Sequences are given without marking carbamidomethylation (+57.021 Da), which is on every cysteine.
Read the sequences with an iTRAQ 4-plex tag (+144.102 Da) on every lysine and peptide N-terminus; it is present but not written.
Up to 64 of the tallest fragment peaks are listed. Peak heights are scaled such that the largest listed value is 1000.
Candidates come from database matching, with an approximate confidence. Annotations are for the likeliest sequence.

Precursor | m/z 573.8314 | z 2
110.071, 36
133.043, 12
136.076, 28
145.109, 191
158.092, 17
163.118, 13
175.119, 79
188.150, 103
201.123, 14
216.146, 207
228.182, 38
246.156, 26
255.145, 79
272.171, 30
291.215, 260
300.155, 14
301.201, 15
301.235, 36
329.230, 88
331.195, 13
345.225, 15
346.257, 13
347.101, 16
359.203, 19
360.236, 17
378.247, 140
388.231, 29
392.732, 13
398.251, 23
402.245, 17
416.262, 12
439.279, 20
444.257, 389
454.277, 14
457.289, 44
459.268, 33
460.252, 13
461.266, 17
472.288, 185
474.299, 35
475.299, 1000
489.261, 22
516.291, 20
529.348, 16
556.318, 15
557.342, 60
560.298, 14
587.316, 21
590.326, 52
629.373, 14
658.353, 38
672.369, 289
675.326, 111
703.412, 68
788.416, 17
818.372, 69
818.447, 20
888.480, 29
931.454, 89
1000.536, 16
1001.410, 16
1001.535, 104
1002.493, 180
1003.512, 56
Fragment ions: y_1 +K = 291.215, y_2 +S = 378.247, y_3 +P = 475.299, y_4 +D = 590.326, y_5 +L = 703.412, b_1 +A = 216.146, b_2 +L = 329.230, b_3 +D = 444.257, b_4 +L = 557.342, b_5 +D = 672.369, y_2-H2O = 360.236, y_3-H2O = 457.289, a_1 = 188.150, a_2 = 301.235, a_3 = 416.262, a_4 = 529.348, whole tag = 145.109
Potential peptides:
1) ALDLDPSK, probability 0.99
Elemental formula: C45[13C]6H87N11[15N]2O16
Calculated monoisotopic mass: 1145.6536 Da
Mass error: -4.6 ppm
Intensity explained: 63%
Bonds covered: 7 of 7
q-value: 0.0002
Protein: 3-ketoacyl-CoA thiolase, mitochondrial (Acaa2, Q8BWT1)
Residues: 333-340
Taxon: Mus musculus
Order not fixed by the main ion series: none

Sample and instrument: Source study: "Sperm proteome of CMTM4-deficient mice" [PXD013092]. The specimen is from Mus musculus. Sample details: material: sperm; itraq mix: Cmtm4 knockout and wild type. Digestion of the proteins employed trypsin. Acquired on Q Exactive.